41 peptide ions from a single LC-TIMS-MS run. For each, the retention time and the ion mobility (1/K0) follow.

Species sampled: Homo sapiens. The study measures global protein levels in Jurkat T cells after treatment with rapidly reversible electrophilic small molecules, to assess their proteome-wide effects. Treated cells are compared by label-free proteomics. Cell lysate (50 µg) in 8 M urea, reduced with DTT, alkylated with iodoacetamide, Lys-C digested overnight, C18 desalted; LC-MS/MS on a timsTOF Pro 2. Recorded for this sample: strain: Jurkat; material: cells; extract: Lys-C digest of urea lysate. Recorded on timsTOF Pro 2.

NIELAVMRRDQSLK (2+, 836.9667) RT 26.7 min; 1/K0 = 1.130
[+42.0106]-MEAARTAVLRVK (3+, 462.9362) RT 29.8 min; 1/K0 = 0.771
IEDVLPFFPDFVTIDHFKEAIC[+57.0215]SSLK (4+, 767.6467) RT 53.9 min; 1/K0 = 0.992
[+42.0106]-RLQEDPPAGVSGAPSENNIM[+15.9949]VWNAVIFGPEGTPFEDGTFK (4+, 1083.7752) RT 43.4 min; 1/K0 = 1.104
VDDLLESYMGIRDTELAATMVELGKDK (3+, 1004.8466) RT 46.4 min; 1/K0 = 1.216
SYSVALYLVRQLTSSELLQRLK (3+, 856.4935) RT 49.7 min; 1/K0 = 1.095
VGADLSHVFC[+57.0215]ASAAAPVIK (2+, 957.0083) RT 36.3 min; 1/K0 = 1.165
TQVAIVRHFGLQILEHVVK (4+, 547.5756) RT 39.4 min; 1/K0 = 0.820
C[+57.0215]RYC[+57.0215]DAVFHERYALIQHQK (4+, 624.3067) RT 25.7 min; 1/K0 = 0.881
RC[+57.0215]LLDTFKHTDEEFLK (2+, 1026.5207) RT 32.4 min; 1/K0 = 1.199
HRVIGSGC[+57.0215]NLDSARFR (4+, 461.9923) RT 20.4 min; 1/K0 = 0.821
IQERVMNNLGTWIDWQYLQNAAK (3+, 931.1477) RT 44.5 min; 1/K0 = 1.122
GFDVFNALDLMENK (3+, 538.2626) RT 49.7 min; 1/K0 = 0.829
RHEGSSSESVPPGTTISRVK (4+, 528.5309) RT 17.3 min; 1/K0 = 0.863
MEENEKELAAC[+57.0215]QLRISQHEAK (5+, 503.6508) RT 23.5 min; 1/K0 = 0.818
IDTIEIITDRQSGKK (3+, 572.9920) RT 26.8 min; 1/K0 = 0.823
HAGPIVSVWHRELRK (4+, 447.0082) RT 21.9 min; 1/K0 = 0.756
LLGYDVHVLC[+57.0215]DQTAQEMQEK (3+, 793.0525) RT 35.2 min; 1/K0 = 1.012
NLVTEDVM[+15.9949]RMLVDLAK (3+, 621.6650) RT 49.5 min; 1/K0 = 0.855
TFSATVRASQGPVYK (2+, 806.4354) RT 23.4 min; 1/K0 = 1.092
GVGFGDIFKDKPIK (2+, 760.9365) RT 32.6 min; 1/K0 = 1.073
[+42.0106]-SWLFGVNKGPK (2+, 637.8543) RT 40.7 min; 1/K0 = 0.983
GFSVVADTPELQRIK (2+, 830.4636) RT 32.3 min; 1/K0 = 1.119
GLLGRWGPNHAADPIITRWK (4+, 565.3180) RT 33.3 min; 1/K0 = 0.879
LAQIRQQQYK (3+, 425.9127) RT 17.2 min; 1/K0 = 0.711
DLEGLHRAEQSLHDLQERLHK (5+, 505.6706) RT 34.7 min; 1/K0 = 0.833
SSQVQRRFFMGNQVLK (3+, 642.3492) RT 27.0 min; 1/K0 = 0.874
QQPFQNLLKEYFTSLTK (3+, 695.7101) RT 47.9 min; 1/K0 = 0.933
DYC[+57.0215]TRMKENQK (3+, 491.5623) RT 14.1 min; 1/K0 = 0.766
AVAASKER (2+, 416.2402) RT 26.1 min; 1/K0 = 0.771
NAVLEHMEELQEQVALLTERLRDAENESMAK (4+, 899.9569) RT 50.5 min; 1/K0 = 1.066
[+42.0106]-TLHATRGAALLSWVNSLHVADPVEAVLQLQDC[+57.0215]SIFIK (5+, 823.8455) RT 55.7 min; 1/K0 = 1.011
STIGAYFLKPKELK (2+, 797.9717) RT 29.8 min; 1/K0 = 1.121
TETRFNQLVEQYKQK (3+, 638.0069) RT 26.5 min; 1/K0 = 0.906
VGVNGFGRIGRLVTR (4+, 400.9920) RT 29.4 min; 1/K0 = 0.773
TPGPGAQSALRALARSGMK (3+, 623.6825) RT 28.5 min; 1/K0 = 0.916
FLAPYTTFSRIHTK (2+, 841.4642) RT 30.0 min; 1/K0 = 1.118
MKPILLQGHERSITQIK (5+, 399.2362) RT 25.5 min; 1/K0 = 0.748
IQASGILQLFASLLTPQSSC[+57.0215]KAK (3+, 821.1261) RT 56.7 min; 1/K0 = 1.049
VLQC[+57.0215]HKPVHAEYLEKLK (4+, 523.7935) RT 20.8 min; 1/K0 = 0.842
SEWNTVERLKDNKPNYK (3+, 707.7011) RT 23.8 min; 1/K0 = 0.929